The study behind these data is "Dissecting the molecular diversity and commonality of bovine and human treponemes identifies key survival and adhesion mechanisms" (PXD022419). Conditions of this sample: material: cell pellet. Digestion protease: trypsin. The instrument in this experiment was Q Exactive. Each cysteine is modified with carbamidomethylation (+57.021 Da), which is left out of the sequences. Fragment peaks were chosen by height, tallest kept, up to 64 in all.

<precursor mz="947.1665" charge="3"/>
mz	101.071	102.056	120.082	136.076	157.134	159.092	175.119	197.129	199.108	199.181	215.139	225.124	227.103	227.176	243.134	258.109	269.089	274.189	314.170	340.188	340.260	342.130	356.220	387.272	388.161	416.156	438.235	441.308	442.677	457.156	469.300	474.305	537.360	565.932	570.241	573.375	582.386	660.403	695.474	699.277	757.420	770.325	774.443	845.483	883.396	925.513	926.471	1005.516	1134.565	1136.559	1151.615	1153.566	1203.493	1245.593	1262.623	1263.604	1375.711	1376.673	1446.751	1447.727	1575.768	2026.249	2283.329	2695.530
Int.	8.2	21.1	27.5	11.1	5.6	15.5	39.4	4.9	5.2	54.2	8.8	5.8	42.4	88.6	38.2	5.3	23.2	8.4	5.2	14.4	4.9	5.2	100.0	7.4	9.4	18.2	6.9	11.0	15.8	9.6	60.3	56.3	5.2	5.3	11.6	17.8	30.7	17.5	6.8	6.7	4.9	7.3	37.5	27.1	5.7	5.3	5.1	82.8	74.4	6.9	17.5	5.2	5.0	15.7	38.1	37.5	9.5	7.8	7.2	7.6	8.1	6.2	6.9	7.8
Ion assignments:
101.07,imm. Q
102.06,imm. E
175.12,y1
199.11,internal PE-CO
199.18,a2
215.14,internal LE-CO
225.12,internal LE-H2O
227.10,internal PE
227.18,b2
243.13,internal LE
258.11,internal QE
274.19,y2
314.17,internal IEA
340.19,internal PEI
340.26,internal ILI
342.13,internal DPE
356.22,b3
387.27,y3
441.31,a4
457.16,internal DDPE
469.30,b4
474.31,y4
573.38,y5
582.39,b5
660.40,y6
695.47,b6
757.42,y7-NH3
774.44,y7
845.48,y8
925.51,b8
1005.52,y9
1134.57,y10
1151.62,b10
1245.59,y11-NH3
1262.62,y11
1375.71,y12
1446.75,y13
1575.77,y14
Best match: LLEILIDDPEIEALQECANSVSIVR
ID confidence: almost certain, 99%
Modifications: only the fixed ones
Molecular formula: C123H207N31O43S
Calculated mass: 2838.4685 Da
Error: +3.2 ppm
Bond coverage: 21 of 24
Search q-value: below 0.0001
Observed mass: 2838.478 Da
Residues the ladder does not order: P9-E10